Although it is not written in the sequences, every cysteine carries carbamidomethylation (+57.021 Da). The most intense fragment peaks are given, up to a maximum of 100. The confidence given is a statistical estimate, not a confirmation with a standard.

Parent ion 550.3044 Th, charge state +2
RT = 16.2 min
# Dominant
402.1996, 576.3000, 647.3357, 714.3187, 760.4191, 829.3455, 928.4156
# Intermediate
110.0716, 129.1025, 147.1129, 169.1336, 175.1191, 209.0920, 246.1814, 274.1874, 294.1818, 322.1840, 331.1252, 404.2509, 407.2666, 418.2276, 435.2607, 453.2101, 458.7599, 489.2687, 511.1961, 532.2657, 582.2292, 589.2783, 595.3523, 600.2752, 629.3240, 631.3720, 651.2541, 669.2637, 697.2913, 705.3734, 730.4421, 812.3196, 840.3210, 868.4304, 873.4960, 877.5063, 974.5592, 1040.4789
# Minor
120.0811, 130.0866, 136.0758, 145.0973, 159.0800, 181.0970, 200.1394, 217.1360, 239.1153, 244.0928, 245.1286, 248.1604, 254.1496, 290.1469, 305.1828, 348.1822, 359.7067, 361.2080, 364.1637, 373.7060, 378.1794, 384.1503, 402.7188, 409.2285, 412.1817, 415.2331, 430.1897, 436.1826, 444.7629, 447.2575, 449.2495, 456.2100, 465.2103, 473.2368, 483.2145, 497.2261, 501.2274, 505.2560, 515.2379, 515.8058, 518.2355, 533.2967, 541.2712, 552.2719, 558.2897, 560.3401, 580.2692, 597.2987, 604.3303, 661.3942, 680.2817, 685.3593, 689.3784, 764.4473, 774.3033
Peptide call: EPIIASAGDVK, probability 99%
PTMs: none | Share of listed intensity explained: 32% | Backbone bonds with an ion: 9 of 10 | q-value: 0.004 | Protein: Golgi apparatus protein 1 (PPAR00522_LOCUS16388, A0A7S0YM23) | Residues the ladder does not order: E1-P2
Identified fragments: y1 +K 147.1129 | y2 +V 246.1814 | y3 +D 361.2080 | y4 +G 418.2276 | y5 +A 489.2687 | y6 +S 576.3000 | y7 +A 647.3357 | y8 +I 760.4191 | y9 +I 873.4960 | y1-H2O 129.1025 | y1-NH3 130.0866 | y6-H2O 558.2897 | y7-H2O 629.3240 | b2-H2O 209.0920 | b4-H2O 435.2607 | internal-AGD 244.0928 | internal-SAGD 331.1252

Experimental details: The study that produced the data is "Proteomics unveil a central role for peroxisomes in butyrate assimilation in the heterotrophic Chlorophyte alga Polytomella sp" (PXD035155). In terms of species, the sample is from Polytomella sp. SAG 198.80. Conditions of this sample: strain: SAG 198.80; material: cells; medium: HBP medium with butyrate (1 gC/L); time: exponential growth phase. The proteins were cleaved with trypsin. MS used: Q Exactive HF.